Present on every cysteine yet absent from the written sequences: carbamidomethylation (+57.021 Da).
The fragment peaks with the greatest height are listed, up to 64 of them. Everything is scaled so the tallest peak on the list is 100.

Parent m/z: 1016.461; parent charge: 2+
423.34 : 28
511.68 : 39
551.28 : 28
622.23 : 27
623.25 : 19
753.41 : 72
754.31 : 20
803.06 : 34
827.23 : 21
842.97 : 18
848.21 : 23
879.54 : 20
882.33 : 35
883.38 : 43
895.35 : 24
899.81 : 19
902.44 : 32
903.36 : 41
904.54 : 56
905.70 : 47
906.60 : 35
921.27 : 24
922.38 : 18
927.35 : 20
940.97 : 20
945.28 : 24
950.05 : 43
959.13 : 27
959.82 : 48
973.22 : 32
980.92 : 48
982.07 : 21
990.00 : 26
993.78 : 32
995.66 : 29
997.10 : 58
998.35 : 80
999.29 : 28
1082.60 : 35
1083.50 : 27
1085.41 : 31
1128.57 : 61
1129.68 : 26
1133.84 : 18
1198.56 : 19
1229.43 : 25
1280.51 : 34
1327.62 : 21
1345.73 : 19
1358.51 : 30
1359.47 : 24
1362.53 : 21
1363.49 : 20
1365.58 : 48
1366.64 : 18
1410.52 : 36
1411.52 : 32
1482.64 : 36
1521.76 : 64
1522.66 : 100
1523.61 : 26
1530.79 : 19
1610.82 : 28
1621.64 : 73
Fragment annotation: y3 (423.34); y4 (551.28); y5 (622.23); y6 (753.41); y6 iso1 (754.31); y7 (882.33); y16++ (959.82); y9 (1082.60); y9 iso1 (1083.50); y10 (1229.43); y11 (1358.51); y11 iso1 (1359.47); b12 (1410.52); b12 iso1 (1411.52); y12 (1521.76)
Top candidate: NPSLVYEM[+15.9949]AEEMAQTFR (99%)
Modified residues: oxidation on M8
Monoisotopic mass: 2030.9078 Da
Bond coverage: 10 of 16
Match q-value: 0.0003
Species: Ceratopteris richardii
Stretches of unproven order: P2-V5, A9-E10, T15-R17

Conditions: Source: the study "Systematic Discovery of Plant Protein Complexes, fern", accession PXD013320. The sample material stems from Ceratopteris richardii. Recorded for this sample: run type: fraction series; material: frond extract; extract: native extract, size exclusion chromatography. Digest: trypsin. Spectrometer: Orbitrap Fusion. Low-resolution MS/MS; allow 0.5 m/z on fragment masses.